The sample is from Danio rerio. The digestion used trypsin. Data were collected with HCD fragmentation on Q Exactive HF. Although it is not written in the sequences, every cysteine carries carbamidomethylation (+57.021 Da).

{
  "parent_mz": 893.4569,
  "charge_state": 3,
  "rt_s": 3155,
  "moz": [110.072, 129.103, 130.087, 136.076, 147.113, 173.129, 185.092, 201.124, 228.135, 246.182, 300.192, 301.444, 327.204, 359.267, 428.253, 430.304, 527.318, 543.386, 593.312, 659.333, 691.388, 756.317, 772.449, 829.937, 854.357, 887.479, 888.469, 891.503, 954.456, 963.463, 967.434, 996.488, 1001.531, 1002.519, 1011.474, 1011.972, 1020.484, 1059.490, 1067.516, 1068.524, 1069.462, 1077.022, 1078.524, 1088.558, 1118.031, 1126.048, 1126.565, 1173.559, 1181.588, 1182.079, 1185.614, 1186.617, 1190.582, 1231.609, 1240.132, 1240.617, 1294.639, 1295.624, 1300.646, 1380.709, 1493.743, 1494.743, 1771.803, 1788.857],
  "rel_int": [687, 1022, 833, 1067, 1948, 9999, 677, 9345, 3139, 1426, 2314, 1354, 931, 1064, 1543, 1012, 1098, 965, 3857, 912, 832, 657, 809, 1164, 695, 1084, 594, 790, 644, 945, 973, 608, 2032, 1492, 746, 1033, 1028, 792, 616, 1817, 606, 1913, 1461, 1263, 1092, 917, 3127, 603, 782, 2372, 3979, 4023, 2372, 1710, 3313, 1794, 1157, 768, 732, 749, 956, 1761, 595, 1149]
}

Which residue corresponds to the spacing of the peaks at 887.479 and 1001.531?
The gap is 114.052, which matches asparagine (N), residue mass 114.043.

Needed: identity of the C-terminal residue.
K, lysine.

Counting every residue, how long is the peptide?
The peptide is 24 residues long.

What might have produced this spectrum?
TVVQVINHPNYNNPSNDNDIALVK
Posterior probability: 99%

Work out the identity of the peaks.
110.072: imm. H | 129.103: y1-H2O | 130.087: y1-NH3 | 136.076: imm. Y | 147.113: y1 | 173.129: a2 | 185.092: int(PS) | 201.124: b2 | 228.135: int(VQ) | 246.182: y2 | 300.192: b3 | 327.204: int(VVQ) | 359.267: y3 | 428.253: b4 | 430.304: y4 | 527.318: b5 | 543.386: y5 | 593.312: y11^2+ | 772.449: y7 | 887.479: y8 | 891.503: b8 | 954.456: y17-NH3^2+ | 1001.531: y9 | 1011.474: y18-NH3^2+ | 1011.972: y18-NH3^2+ M+1 | 1059.490: b19-H2O^2+ | 1067.516: y19-H2O^2+ | 1088.558: y10 | 1126.048: y20^2+ | 1181.588: y21-NH3^2+ | 1185.614: y11 | 1186.617: y11 M+1 | 1493.743: b13